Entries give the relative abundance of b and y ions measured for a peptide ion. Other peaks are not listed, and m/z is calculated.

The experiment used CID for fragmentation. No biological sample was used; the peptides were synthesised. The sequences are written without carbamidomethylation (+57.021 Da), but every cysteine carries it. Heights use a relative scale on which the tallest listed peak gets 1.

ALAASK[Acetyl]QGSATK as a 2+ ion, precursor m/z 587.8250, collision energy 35
```text
185.128/0.12 b2
248.160/0.11 y2
256.166/0.24 b3
319.198/0.14 y3
327.203/0.16 b4
381.211/0.01 y7²⁺
406.230/0.16 y4
414.235/0.08 b5
424.727/0.06 y8²⁺
460.246/0.14 y9²⁺
463.251/0.42 y5
464.248/0.04 b10²⁺
495.764/1.00 y10²⁺
552.306/0.05 y11²⁺
591.310/0.01 y6
712.399/0.26 b7
761.415/0.26 y7
769.420/0.09 b8
848.447/0.72 y8
856.452/0.13 b9
919.484/0.46 y9
927.489/0.14 b10
990.521/0.37 y10
1028.537/0.23 b11
```

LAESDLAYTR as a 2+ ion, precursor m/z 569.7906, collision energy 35
```text
175.119/0.08 y1
185.128/0.30 b2
276.167/0.31 y2
314.171/0.19 b3
401.203/0.12 b4
413.209/0.01 y7²⁺
439.230/0.94 y3
477.730/0.18 y8²⁺
510.267/0.90 y4
513.249/0.11 y9²⁺
516.230/0.31 b5
623.351/0.49 y5
629.314/0.27 b6
700.351/0.32 b7
738.378/0.35 y6
825.410/0.75 y7
863.415/0.15 b8
954.453/1.00 y8
964.462/0.05 b9
1025.490/0.15 y9
```

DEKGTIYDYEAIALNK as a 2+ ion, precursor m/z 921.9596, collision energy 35
```text
261.156/0.03 y2
373.172/0.03 b3
374.240/0.08 y3
430.193/0.04 b4
445.277/0.26 y4
461.256/0.01 y8²⁺
531.241/0.07 b5
558.361/0.09 y5
629.398/0.16 y6
643.283/0.01 b11²⁺
644.325/0.24 b6
699.825/0.01 b12²⁺
707.367/0.02 y12²⁺
735.343/0.01 b13²⁺
758.441/0.10 y7
791.885/0.08 b14²⁺
799.925/0.68 y14²⁺
807.388/0.14 b7
848.907/0.03 b15²⁺
864.446/0.93 y15²⁺
1036.531/0.31 y9
1085.479/0.04 b9
1199.594/1.00 y10
1214.521/0.11 b10
1285.558/0.10 b11
1312.678/0.30 y11
1398.642/0.29 b12
1413.726/0.13 y12
1469.679/0.13 b13
1470.747/0.61 y13
1582.764/0.15 b14
1696.807/0.06 b15
```